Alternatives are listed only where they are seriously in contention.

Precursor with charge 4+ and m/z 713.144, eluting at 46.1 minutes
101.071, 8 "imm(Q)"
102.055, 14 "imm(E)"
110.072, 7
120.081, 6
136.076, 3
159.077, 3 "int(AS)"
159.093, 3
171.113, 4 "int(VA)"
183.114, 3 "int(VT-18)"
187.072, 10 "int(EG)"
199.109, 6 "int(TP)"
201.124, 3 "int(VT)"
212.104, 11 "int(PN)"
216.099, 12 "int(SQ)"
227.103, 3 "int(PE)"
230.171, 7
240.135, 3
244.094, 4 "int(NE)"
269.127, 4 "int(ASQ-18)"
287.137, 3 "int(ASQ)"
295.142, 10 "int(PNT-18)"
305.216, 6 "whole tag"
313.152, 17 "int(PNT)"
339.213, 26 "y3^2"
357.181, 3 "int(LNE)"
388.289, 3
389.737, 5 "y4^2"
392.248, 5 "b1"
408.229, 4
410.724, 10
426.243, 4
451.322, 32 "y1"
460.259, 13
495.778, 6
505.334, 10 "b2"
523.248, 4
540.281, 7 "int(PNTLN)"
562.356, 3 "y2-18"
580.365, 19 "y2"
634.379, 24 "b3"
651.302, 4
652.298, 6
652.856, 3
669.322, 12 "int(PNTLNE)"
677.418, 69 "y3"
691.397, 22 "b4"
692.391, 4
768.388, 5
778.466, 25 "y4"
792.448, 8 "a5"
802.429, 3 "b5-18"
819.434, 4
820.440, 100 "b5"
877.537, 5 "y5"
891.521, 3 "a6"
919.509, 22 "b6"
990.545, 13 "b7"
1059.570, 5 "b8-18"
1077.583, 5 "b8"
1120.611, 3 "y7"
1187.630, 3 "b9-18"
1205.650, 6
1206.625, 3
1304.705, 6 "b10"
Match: (tmtpro)-SLEGEVASQVPNTLNEVTPEK(tmtpro), almost certain
Modified residues: a TMTpro tag on the N-terminus and a TMTpro tag on K21
Chemical formula: C111[13C]14H207N27[15N]4O43
Calculated monoisotopic mass: 2848.5315 Da
Explained intensity: 84%
Backbone bonds with an ion: 15 of 20
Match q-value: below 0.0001
From protein: Reticulon-3 (Rtn3, Q9ES97)
Protein positions: 529-549
Observed mass: 2848.547 Da
Order not shown by the fragments: Q9-V10, P11-L14, N15-E16

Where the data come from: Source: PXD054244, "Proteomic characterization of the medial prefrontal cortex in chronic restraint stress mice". The origin of the sample is Mus musculus. Conditions of this sample: material: medial prefrontal cortex. Enzymatic digestion was performed using trypsin. The experiment used Orbitrap Fusion Lumos as its mass spectrometer.